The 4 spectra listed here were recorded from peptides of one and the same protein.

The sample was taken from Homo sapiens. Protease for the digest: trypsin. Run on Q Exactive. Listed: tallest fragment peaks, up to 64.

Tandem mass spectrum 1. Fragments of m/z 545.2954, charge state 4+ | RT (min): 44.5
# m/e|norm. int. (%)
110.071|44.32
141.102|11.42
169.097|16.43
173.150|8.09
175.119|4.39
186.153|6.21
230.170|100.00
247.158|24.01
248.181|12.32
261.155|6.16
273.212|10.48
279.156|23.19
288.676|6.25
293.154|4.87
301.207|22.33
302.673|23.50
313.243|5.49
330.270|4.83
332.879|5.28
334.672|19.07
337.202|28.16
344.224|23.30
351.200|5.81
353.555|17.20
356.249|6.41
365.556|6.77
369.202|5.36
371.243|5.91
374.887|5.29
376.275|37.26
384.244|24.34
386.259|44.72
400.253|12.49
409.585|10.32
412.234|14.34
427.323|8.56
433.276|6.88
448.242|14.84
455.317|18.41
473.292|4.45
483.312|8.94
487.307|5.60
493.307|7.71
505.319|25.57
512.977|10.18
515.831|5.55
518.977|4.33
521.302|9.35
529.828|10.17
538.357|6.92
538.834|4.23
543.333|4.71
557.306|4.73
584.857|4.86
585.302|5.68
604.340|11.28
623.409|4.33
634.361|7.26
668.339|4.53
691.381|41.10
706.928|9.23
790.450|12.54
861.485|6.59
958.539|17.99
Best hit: [+229.1629]-AM[+15.9949]HT[+79.9663]PK[+229.1629]PAVGEEK[+229.1629]
Confidence: near certain
Alternative assignments: none close
Fragment assignments: imm(H) at 110.071; tag ion at 230.170; a1 at 273.212; b3(2+) at 293.154; b1 at 301.207; b4-98(2+) at 334.672; y1 at 376.275; b2-64 at 384.244; b2 at 448.242; y2-18 at 487.307; y2 at 505.319; b3-64 at 521.302; a3 at 557.306; b3 at 585.302; int. PK[+229.1629]PA at 623.409; y3 at 634.361; b4-98 at 668.339; y4 at 691.381; y9(2+) at 706.928; y5 at 790.450; y6 at 861.485; y7 at 958.539

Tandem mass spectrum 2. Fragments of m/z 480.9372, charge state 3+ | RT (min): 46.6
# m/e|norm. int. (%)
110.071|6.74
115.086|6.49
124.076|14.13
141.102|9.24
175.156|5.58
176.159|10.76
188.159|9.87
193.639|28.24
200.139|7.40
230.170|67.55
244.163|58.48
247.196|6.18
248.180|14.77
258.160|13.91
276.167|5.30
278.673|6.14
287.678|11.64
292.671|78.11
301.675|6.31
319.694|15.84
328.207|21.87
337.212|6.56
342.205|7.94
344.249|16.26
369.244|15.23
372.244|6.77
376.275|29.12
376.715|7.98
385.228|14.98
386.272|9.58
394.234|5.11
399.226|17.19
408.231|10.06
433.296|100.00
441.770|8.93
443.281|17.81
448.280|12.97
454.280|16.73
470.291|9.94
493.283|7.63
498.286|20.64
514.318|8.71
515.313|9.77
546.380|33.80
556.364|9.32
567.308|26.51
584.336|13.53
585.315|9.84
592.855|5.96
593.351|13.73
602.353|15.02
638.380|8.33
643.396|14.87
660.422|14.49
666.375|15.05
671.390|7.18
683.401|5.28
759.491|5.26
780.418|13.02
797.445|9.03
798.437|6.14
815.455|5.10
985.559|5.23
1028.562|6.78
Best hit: [+229.1629]-RES[+79.9663]VNLGK[+229.1629]
Confidence: near certain
Alternative assignments: none close
Fragment assignments: b1(2+) at 193.639; tag ion at 230.170; b2(2+) at 258.160; b3-98(2+) at 292.671; b4-98(2+) at 342.205; y1 at 376.275; b1 at 386.272; b5-98(2+) at 399.226; y2 at 433.296; precursor-98(3+) at 448.280; b2-17 at 498.286; b2 at 515.313; y3 at 546.380; b3-98 at 584.336; y4-17 at 643.396; y4 at 660.422; b4-98 at 683.401; y5 at 759.491; b5-98 at 797.445

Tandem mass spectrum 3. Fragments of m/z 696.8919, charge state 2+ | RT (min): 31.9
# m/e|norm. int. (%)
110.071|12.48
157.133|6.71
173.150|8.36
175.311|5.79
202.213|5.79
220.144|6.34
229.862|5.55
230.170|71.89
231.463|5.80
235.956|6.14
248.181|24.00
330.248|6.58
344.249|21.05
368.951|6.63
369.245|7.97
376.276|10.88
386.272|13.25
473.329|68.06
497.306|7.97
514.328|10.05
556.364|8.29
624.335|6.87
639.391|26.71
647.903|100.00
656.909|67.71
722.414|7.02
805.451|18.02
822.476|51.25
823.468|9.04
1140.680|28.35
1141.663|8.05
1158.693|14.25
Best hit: [+229.1629]-RQPQT[+79.9663]PK[+229.1629]
Confidence: near certain
Alternative assignments: none close
Fragment assignments: tag ion at 230.170; y1 at 376.276; b1 at 386.272; y2 at 473.329; b2-17 at 497.306; b2 at 514.328; y3-98 at 556.364; precursor-98(2+) at 647.903; b4-17 at 722.414; b5-98 at 822.476

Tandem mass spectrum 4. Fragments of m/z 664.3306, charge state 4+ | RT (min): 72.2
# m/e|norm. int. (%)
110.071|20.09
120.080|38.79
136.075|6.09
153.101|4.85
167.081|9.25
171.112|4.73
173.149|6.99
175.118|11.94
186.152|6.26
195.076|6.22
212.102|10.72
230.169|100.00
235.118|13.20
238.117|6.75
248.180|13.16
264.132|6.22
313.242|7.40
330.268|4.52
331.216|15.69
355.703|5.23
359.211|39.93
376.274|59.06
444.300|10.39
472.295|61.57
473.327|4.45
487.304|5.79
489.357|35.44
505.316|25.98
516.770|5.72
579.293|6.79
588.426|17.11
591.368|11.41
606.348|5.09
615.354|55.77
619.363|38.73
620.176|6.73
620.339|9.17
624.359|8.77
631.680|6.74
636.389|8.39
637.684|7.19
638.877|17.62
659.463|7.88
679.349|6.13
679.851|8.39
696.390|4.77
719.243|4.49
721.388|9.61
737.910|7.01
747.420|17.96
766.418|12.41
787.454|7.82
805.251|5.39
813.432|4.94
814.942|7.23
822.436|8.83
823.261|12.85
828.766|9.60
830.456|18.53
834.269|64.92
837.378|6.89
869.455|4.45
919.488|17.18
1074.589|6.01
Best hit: [+229.1629]-ELFQT[+79.9663]PGT[+79.9663]DK[+229.1629]PTTDEK[+229.1629]
Confidence: near certain
Alternative assignments: none close
Fragment assignments: imm(F) at 120.080; tag ion at 230.169; a1 at 331.216; b1 at 359.211; y1 at 376.274; a2 at 444.300; b2 at 472.295; y2-18 at 487.304; y2 at 505.316; a3 at 591.368; b3 at 619.363; y3 at 620.339; y7(2+) at 638.877; y8(2+) at 696.390; y4 at 721.388; y9-98(2+) at 737.910; b4 at 747.420; y10-98(2+) at 766.418; y11-98(2+) at 814.942; y5 at 822.436; b5-98 at 830.456; y6 at 919.488

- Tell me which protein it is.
  Proliferation marker protein Ki-67 (MKI67, P46013).